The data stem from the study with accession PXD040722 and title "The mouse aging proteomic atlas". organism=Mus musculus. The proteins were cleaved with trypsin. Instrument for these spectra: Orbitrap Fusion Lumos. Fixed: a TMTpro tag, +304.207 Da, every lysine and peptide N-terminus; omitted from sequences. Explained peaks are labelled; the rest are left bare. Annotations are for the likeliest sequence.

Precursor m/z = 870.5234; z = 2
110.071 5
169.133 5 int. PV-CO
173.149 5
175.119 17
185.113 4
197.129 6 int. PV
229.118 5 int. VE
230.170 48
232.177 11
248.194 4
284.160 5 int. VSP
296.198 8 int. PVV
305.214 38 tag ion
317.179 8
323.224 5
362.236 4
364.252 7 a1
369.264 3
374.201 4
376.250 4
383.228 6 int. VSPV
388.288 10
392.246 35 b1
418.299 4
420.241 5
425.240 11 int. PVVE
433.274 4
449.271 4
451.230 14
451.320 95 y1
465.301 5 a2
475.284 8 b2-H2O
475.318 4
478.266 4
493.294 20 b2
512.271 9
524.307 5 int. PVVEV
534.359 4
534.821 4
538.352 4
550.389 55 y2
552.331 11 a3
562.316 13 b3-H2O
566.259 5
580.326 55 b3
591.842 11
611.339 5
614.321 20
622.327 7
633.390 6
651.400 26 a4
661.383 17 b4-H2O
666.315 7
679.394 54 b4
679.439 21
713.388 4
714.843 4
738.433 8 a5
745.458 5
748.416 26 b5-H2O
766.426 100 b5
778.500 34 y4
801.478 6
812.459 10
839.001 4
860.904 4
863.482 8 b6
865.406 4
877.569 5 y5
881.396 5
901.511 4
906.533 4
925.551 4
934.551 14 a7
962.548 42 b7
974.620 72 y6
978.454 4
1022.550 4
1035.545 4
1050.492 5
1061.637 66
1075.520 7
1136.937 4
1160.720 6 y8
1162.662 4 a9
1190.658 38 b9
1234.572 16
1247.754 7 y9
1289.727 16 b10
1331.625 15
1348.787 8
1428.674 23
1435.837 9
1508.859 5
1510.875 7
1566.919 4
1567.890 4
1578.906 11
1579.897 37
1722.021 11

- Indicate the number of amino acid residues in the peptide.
  Its length is 11 residues.

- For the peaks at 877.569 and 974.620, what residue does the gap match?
  The difference is 97.051, which corresponds to proline (P), residue mass 97.053.

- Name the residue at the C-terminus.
  That is lysine (K).

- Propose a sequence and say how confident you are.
  STSVSPVVEVK - very strong

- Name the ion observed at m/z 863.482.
  The ion observed at m/z 863.482 is b6. It represents the first 6 residues (STSVSP), charge 1+.